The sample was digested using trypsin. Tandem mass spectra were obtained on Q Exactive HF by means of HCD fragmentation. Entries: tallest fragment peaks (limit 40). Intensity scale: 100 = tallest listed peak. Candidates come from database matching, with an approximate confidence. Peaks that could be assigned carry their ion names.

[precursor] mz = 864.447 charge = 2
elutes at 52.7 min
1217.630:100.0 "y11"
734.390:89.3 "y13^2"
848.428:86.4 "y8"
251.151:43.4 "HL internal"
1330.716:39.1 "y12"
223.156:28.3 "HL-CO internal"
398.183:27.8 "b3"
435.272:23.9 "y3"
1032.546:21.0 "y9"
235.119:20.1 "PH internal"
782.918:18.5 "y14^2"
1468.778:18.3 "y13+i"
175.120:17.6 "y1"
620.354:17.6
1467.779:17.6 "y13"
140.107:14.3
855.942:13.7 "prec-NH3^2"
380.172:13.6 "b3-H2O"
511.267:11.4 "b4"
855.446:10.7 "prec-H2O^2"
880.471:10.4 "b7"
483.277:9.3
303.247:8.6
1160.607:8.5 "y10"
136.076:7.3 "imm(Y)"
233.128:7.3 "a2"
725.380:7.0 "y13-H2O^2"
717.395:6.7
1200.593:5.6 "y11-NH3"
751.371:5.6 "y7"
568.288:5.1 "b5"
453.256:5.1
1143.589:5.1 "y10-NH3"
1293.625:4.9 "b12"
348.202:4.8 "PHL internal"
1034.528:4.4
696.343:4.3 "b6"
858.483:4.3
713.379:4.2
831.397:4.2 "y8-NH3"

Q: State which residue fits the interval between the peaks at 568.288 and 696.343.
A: Here the gap is 128.055, a match for glutamine (Q) with its residue mass of 128.059.

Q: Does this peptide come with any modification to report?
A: Yes. Modification entry: propionylation on K7.

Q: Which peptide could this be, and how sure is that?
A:
1. YPHLGQK(prop)PGGSDFLR	90%

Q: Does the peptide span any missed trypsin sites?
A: Zero missed sites.

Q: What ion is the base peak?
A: It is y11 at m/z 1217.630: the last 11 residues (GQKPGGSDFLR), charge 1+.

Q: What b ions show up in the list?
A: b3, b4, b5, b6, b7 and b12.